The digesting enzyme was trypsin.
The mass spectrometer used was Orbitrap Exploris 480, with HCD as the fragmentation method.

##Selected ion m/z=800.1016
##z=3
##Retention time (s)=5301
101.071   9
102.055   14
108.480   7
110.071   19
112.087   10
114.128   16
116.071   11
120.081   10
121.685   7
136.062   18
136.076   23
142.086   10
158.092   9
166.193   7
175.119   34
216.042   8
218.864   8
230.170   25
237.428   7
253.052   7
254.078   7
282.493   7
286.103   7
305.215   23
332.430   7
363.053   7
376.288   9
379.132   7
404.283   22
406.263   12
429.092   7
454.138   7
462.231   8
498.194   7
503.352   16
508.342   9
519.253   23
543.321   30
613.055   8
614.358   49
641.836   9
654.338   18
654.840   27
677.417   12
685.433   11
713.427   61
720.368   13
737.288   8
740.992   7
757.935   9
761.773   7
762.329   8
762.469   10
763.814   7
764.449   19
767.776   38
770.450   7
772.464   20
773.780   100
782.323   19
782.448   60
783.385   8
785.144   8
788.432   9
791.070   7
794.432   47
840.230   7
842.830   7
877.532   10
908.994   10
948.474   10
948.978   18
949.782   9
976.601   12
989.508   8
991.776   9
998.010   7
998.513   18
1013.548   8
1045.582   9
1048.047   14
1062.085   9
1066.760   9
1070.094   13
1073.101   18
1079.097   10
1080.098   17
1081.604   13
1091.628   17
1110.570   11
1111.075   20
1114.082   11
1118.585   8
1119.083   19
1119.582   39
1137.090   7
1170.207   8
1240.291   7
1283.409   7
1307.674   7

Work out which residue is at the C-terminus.
Arginine, written R.

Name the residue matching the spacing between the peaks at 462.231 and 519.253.
The interval measures 57.022 and matches glycine (G), residue mass 57.021.

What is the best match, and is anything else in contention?
1. (tmtpro)-VVSSSIVDK(tmtpro)Y(ph)IGESAR (prob. 0.99)

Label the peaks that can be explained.
Imm-E = 102.055, Imm-R-NH3 = 112.087, Imm-Y = 136.076, y1-NH3 = 158.092, y1 = 175.119, Imm-Y(ph) = 216.042, cleaved tag = 305.215, a1 = 376.288, b1 = 404.283, y4 = 462.231, b2 = 503.352, y5 = 519.253, y8 2+ = 654.338, y8 2+ iso1 = 654.840, b4 = 677.417, b9 2+ = 762.469, b5 = 764.449, p-NH3 3+ = 794.432, b6 = 877.532, y14 2+ = 948.474, y14 2+ iso1 = 948.978, b7 = 976.601, y15 2+ = 998.010, b8 = 1091.628, y8 = 1307.674